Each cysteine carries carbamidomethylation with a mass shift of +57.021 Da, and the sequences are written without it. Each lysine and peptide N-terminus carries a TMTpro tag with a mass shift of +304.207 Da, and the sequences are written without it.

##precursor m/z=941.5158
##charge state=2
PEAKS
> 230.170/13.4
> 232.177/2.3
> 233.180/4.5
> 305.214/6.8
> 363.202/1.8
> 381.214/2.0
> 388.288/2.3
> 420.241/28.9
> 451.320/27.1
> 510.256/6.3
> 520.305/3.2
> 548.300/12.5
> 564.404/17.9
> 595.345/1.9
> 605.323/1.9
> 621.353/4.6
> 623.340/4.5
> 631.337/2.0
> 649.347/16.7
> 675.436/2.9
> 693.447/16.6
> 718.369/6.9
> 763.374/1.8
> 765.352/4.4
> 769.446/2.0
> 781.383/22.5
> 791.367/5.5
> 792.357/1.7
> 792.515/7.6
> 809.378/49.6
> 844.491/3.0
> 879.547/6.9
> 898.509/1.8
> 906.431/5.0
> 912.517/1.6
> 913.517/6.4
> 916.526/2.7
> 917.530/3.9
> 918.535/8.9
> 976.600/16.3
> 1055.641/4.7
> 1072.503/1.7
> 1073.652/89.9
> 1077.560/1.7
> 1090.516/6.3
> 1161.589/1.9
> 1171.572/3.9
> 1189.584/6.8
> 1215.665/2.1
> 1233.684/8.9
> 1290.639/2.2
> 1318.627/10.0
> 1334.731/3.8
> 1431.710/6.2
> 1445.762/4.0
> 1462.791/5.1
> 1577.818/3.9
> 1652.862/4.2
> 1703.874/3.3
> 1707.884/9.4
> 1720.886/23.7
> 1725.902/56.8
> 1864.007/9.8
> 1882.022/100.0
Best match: DQTCPPSVELK
Confidence: almost certain
Next best: none in contention
PTMs: only the fixed ones | Chemical formula: C69[13C]14H138N16[15N]4O26S | Monoisotopic mass: 1881.0163 Da | Mass error: +0.4 ppm | Share of listed intensity explained: 74% | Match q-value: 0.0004 | Protein match: Titin (TTN, A0A9F5I8Y1) | Location: 15408-15418 | Neutral mass: 1881.017 Da
Matched peaks: whole tag 305.214, internal PPSV 381.214, b1 420.241, y1 451.320, internal PPSVE 510.256, a2 520.305, b2 548.300, y2 564.404, a3 621.353, internal PPSVEL 623.340, b3-H2O 631.337, b3 649.347, y3-H2O 675.436, y3 693.447, a4 781.383, b4-H2O 791.367, b4-NH3 792.357, y4 792.515, b4 809.378, y5 879.547, b5 906.431, y6 976.600, y7-H2O 1055.641, b7-H2O 1072.503, y7 1073.652, b7 1090.516, a8 1161.589, b8-H2O 1171.572, b8 1189.584, y8-H2O 1215.665, y8 1233.684, a9 1290.639, b9 1318.627, y9 1334.731, b10 1431.710, y10-NH3 1445.762, y10 1462.791, p 1882.022

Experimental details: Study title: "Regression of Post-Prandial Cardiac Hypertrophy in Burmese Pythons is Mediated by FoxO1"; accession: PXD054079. Organism: Python bivittatus. Conditions of this sample: material: heart ventricle tissue; mixed: pooled feeding timepoints (TMT multiplex). Digest: trypsin. MS/MS acquired on Q Exactive HF-X. Note that fragments of known charge are reported as if singly charged.